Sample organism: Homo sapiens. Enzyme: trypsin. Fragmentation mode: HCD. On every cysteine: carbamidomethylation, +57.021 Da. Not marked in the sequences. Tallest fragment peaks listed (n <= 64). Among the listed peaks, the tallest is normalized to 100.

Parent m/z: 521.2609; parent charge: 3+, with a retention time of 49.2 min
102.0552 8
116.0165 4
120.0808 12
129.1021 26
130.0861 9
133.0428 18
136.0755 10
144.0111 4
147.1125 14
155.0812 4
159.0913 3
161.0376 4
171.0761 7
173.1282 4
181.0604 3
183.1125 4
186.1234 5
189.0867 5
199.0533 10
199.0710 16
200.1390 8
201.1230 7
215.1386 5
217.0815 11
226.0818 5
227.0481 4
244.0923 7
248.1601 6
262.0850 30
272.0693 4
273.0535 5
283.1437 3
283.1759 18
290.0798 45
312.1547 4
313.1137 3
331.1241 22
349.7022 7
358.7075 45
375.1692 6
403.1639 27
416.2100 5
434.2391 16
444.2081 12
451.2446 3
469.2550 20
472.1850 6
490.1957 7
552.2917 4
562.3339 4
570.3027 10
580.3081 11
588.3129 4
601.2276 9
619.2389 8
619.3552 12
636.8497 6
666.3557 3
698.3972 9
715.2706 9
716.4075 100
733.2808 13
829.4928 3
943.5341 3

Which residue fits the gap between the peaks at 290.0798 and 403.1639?
The match is leucine or isoleucine (L/I): gap 113.0841, residue mass 113.0841.

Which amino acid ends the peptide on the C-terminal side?
Lysine, i.e. K.

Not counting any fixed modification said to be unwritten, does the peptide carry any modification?
No, none to report.

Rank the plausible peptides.
CEISENIPGKWTK (confidence 0.99)

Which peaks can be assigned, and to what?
{"102.06": "immonium E", "129.10": "y1-H2O", "130.09": "y1-NH3", "133.04": "a1", "147.11": "y1", "155.08": "internal PG", "159.09": "immonium W", "173.13": "internal IS-CO", "183.11": "internal IS-H2O", "186.12": "internal GK", "189.09": "internal SE-CO", "199.07": "internal SE-H2O", "201.12": "internal IS", "217.08": "internal SE", "226.08": "internal EN-H2O", "244.09": "internal EN", "248.16": "y2", "262.09": "a2", "272.07": "b2-H2O", "283.18": "internal PGK", "290.08": "b2", "313.11": "internal SEN-H2O", "331.12": "internal SEN", "349.70": "y6-H2O(2+)", "358.71": "y6(2+)", "375.17": "a3", "403.16": "b3", "434.24": "y3", "444.21": "internal ISEN", "469.26": "internal PGKW", "472.19": "b4-H2O", "490.20": "b4", "562.33": "y4", "570.30": "internal PGKWT", "580.31": "y10(2+)", "601.23": "b5-H2O", "619.24": "b5", "619.36": "y5", "636.85": "y11(2+)", "698.40": "y6-H2O", "715.27": "b6-H2O", "716.41": "y6", "733.28": "b6", "829.49": "y7", "943.53": "y8"}

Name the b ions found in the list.
b2, b3, b4, b5 and b6.